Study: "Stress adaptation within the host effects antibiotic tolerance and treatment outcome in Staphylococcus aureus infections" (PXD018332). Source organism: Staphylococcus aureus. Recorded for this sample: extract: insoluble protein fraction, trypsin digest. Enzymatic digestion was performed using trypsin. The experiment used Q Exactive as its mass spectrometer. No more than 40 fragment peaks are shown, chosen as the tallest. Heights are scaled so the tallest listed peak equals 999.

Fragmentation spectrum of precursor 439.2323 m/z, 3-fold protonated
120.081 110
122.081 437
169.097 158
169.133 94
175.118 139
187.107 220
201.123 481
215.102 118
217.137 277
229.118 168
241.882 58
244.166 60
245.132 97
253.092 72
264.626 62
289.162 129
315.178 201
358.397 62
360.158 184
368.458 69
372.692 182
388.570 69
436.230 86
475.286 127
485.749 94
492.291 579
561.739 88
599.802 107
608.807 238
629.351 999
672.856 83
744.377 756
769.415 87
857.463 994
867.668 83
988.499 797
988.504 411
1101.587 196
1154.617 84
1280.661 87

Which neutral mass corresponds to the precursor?
Computed: 1314.675 Da. Method: (m/z − 1.00728) × 3.

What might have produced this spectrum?
VDIMLDHGLFR
Probability: 0.99
Alternatives: none in contention

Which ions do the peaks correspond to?
120.081 = imm(F), 175.118 = y1, 187.107 = a2, 201.123 = int DI-28, 215.102 = b2, 217.137 = int IM-28, 229.118 = int DI, 245.132 = int IM, 253.092 = int DH, 315.178 = y5(2+), 360.158 = int DIM, 372.692 = y6(2+), 485.749 = y8-18(2+), 492.291 = y4, 599.802 = y10-18(2+), 608.807 = y10(2+), 629.351 = y5, 744.377 = y6, 857.463 = y7, 988.504 = y8, 1101.587 = y9